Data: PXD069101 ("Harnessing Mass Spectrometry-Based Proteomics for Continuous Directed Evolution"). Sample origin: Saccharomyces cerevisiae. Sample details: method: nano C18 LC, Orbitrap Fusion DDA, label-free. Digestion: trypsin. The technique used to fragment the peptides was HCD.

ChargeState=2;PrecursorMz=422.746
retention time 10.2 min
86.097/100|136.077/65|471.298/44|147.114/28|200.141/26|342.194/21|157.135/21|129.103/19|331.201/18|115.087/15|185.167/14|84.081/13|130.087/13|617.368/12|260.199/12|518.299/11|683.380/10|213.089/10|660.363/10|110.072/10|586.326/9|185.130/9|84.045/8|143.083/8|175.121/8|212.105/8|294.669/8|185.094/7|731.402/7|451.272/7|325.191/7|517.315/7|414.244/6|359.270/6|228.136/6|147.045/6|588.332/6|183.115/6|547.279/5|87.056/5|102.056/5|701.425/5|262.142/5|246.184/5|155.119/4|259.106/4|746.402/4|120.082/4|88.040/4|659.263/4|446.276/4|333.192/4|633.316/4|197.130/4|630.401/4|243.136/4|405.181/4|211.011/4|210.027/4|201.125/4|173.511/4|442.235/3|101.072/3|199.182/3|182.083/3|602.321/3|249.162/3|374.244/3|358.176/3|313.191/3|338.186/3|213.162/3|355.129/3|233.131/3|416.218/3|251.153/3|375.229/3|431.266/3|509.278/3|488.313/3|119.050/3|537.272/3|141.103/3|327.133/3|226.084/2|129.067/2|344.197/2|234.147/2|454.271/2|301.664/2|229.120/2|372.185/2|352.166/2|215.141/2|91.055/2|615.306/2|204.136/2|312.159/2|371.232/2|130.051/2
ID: LALSEPSK
Probability correct: 0.99
Modified residues: none
Share of listed intensity explained: 33%
Source protein: Glutathione synthetase GSH2 (GSH2, Q08220)
Residues: 371-378
Taxon: Saccharomyces cerevisiae
Observed mass: 843.477 Da
Assigned peaks:
84.045  E-H2O immonium
84.081  K-NH3 immonium
86.097  L/I immonium
102.056  E immonium
129.103  y1-H2O+
130.087  y1-NH3+
147.114  y1+
157.135  a2+
185.130  b2+
234.147  y2+
313.191  y3-H2O+
331.201  y3+
442.235  y4-H2O+
547.279  y5+
660.363  y6+
731.402  y7+
Probably mixed in: YPDPNIK, charge 2, m/z 423.72; its peaks: y2+ 260.199, y3+ 374.244, y4+ 471.298, y5+ 586.326, y6+ 683.380